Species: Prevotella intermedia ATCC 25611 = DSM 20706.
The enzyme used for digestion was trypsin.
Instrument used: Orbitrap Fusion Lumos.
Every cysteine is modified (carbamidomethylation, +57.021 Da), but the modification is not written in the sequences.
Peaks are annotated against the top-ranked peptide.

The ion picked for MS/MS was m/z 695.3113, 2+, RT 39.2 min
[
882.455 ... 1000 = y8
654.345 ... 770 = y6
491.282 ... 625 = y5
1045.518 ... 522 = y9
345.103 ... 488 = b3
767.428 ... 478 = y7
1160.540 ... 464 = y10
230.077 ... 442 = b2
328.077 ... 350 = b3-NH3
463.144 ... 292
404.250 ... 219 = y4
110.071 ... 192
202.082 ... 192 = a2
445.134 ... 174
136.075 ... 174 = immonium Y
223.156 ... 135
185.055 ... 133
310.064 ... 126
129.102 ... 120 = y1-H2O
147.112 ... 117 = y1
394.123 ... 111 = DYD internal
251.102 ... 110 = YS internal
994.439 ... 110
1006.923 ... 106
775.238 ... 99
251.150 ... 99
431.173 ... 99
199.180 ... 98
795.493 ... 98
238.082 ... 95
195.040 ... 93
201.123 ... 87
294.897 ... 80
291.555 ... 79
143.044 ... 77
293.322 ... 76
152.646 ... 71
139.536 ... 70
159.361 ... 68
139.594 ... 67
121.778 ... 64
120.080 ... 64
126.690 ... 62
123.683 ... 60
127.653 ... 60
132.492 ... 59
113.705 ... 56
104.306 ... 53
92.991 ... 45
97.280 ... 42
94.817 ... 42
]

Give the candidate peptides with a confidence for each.
DNDYDLYSSGLK
Confidence in the match: 99%

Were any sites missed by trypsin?
No site was missed.

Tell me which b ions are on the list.
b2 and b3.